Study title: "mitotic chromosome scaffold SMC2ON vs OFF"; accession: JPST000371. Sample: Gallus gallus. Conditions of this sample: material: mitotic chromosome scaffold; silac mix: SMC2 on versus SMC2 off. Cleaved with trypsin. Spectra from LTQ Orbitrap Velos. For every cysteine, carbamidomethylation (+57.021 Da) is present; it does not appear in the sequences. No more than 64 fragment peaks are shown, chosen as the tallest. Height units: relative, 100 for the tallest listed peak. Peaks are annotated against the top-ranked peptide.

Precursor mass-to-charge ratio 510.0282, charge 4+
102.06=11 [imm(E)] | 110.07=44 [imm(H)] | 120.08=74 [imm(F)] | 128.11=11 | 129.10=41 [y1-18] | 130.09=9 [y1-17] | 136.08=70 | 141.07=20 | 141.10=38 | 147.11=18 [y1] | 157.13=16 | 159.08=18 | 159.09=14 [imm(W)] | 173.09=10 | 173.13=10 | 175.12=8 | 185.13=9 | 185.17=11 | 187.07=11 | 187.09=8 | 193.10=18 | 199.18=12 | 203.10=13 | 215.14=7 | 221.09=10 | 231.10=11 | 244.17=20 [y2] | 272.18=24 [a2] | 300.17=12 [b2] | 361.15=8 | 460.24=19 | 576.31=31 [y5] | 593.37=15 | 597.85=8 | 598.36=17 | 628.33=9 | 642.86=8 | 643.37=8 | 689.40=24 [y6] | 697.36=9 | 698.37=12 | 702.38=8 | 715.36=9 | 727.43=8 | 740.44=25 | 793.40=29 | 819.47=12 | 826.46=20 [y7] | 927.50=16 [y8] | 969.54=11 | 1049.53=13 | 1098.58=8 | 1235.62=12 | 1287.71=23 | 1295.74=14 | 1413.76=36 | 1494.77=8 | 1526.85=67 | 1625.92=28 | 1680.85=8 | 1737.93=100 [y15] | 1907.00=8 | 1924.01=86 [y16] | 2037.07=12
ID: LWLERDSPITHIAFNPK
Certainty: firm
Next best: none
Chemical formula: C95H145N25O25
Calculated mass: 2036.0843 Da
Intensity explained: 42%
Backbone bonds with an ion: 8 of 16
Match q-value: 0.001
Protein match: UTP4 small subunit processome component (UTP4, A0A8V0XWI9)
Species: Gallus gallus
Precursor neutral mass: 2036.084 Da